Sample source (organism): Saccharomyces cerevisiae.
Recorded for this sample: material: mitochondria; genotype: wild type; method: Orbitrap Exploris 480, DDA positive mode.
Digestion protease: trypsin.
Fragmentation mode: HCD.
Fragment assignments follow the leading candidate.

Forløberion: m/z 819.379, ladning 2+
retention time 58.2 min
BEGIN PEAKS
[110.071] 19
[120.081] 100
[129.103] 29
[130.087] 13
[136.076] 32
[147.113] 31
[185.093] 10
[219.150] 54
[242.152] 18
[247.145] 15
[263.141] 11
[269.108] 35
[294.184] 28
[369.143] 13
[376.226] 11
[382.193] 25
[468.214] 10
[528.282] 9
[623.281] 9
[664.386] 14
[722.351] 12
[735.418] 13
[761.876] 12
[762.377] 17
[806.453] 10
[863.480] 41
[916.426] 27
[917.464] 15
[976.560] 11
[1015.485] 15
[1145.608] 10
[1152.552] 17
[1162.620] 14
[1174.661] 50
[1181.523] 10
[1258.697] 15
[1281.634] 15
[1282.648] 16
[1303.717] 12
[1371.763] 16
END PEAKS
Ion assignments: 110.071 is imm H, 120.081 is imm F, 129.103 is y1-H2O+, 130.087 is y1-NH3+, 136.076 is imm Y, 147.113 is y1+, 185.093 is a2+, 294.184 is y2+, 369.143 is b4-H2O+, 468.214 is b5-H2O+, 528.282 is y4+, 623.281 is b6+, 722.351 is b7+, 761.876 is y13++, 762.377 is y13++ iso1, 916.426 is y7+, 1015.485 is y8+, 1152.552 is y9+, 1181.523 is b11+
Proposed sequence: DPSSVHVSWDAYFK
Certainty: 0.90
Modifications: none
Molecular formula: C76H104N18O23
Matched intensity: 50%
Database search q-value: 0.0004
From protein: 2-oxoglutarate dehydrogenase, mitochondrial (KGD1, P20967)
Protein positions: 63-76
Residues whose order the peaks leave open: P2-V5, S8-D10